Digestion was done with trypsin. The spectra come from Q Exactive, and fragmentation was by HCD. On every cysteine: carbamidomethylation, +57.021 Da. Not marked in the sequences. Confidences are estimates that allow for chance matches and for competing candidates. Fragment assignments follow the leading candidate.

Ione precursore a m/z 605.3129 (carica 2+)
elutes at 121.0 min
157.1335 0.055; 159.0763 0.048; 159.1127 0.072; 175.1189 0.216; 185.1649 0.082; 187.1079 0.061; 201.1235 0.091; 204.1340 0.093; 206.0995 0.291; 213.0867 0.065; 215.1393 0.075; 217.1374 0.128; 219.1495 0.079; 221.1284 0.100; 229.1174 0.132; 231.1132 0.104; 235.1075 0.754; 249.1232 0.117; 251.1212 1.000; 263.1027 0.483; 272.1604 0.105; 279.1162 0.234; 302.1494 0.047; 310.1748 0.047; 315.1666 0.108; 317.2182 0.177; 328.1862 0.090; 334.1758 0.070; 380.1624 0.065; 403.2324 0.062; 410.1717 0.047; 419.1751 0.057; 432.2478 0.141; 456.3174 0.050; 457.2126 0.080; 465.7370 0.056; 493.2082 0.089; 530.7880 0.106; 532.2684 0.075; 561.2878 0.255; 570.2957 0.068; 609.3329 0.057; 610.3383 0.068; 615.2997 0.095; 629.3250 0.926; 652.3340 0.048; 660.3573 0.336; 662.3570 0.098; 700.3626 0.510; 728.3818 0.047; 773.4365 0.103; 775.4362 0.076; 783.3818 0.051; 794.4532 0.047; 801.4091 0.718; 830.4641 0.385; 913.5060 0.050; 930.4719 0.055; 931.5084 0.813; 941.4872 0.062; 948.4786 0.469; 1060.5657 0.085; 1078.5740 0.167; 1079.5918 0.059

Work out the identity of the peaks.
a2 (251.1212), y9 (931.5084), y8 (830.4641), y6 (660.3573), y5 (561.2878), b2 (279.1162), y3 (317.2182), y10 (1078.5740), y4 (432.2478), y10-18^2 (530.7880), internal-TGL (272.1604), y7 (773.4365), y2 (204.1340), y10-18 (1060.5657), b3 (380.1624), y2-17 (187.1079), b4-18 (419.1751), y9-18 (913.5060)

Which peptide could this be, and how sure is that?
1) MFTGLVEDLGK, 0.99
Likely co-fragmented peptide: DFFTAPELDR [z=2] - y1 (175.1189), b2 (263.1027), y3 (403.2324), b3 (410.1717), y4 (532.2684), y5 (629.3250), y6 (700.3626), y7 (801.4091), y8 (948.4786)